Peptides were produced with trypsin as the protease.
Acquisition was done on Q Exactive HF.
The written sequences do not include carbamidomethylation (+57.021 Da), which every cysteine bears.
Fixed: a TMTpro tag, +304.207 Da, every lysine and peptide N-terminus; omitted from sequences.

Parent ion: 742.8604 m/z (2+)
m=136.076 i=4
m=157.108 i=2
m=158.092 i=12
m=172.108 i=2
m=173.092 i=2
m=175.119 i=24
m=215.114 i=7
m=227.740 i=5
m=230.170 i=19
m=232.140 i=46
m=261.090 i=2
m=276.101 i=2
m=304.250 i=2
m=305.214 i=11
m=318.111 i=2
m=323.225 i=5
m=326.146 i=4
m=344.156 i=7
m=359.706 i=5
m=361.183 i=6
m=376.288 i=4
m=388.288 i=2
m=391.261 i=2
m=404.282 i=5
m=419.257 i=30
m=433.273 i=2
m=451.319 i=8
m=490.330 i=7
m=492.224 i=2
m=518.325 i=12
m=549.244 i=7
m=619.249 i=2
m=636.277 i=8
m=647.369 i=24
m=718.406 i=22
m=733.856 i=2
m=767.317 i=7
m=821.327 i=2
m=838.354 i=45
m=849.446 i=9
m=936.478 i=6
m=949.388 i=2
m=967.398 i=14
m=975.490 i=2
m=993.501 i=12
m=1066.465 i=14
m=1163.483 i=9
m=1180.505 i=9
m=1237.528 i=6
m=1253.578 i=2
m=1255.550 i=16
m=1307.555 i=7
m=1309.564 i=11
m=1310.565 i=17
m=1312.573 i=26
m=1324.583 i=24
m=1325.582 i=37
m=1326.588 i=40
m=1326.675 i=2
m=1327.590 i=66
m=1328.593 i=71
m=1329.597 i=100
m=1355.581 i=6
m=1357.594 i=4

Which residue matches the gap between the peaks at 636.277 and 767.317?
The gap is 131.040, which matches methionine (M), residue mass 131.040.

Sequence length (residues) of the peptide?
The peptide has 11 residues.

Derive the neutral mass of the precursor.
M = (m/z − 1.00728) × 2 = 1483.706 Da.

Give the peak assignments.
175.119 [y1 +R], 232.140 [y2 +G], 361.183 [y3 +E], 492.224 [y4 +M], 549.244 [y5 +G], 636.277 [y6 +S], 767.317 [y7 +M], 838.354 [y8 +A], 967.398 [y9 +E], 1066.465 [y10 +V], 419.257 [b1 +N], 518.325 [b2 +V], 647.369 [b3 +E], 718.406 [b4 +A], 849.446 [b5 +M], 936.478 [b6 +S], 993.501 [b7 +G], 1253.578 [b9 +ME], 157.108 [y1-H2O], 158.092 [y1-NH3], 215.114 [y2-NH3], 344.156 [y3-NH3], 619.249 [y6-NH3], 821.327 [y8-NH3], 949.388 [y9-H2O], 975.490 [b7-H2O], 391.261 [a1], 490.330 [a2], 733.856 [prec-H2O 2+], 276.101 [MSG internal], 318.111 [GME internal], 305.214 [cleaved tag]

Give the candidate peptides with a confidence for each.
1. NVEAMSGMEGR (very strong)